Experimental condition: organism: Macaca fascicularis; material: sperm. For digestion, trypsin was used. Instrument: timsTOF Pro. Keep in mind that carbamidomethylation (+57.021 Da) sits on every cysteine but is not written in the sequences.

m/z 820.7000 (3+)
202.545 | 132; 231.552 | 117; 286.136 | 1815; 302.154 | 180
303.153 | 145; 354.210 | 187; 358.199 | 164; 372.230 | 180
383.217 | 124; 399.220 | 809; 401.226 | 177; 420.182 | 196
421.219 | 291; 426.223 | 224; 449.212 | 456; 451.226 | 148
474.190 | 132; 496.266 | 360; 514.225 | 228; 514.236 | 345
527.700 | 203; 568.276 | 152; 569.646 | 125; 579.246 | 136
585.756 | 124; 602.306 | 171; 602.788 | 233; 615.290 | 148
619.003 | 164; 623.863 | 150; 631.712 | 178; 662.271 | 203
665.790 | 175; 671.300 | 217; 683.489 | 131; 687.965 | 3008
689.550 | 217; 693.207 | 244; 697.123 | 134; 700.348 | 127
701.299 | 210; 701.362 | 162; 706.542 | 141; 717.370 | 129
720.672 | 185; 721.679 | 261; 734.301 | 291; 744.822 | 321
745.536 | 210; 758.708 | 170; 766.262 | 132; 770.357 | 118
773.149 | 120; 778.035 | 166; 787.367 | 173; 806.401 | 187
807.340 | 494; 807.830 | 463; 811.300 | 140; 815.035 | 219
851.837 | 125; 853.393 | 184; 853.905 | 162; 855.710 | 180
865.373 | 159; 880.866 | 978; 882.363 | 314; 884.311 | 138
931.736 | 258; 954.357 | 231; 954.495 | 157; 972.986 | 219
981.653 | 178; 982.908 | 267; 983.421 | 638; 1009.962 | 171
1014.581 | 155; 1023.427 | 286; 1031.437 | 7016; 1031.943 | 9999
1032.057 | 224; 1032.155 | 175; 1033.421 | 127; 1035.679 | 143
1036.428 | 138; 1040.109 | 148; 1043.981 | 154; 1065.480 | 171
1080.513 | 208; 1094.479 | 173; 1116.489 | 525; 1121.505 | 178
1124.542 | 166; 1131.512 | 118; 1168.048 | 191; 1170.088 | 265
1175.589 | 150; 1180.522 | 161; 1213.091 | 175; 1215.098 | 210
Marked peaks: 734.301 -> y5 | 807.340 -> y13++ | 880.866 -> y14++ | 982.908 -> y16++ | 1031.437 -> y17++ | 1116.489 -> y19++ | 286.136 -> b3 | 399.220 -> b4 | 496.266 -> b5 | 449.212 -> internal-PGFF | 579.246 -> internal-PSQEH | 1031.943 -> y17++ isotope
Call: DLGLPGFFPSQEHEATWEDER
Probability: 90%
Competing matches: none close
Modifications: none
Chemical formula: C110H154N28O37
Precursor error: -10.1 ppm
Bond coverage: 7 of 20
Measured neutral mass: 2459.078 Da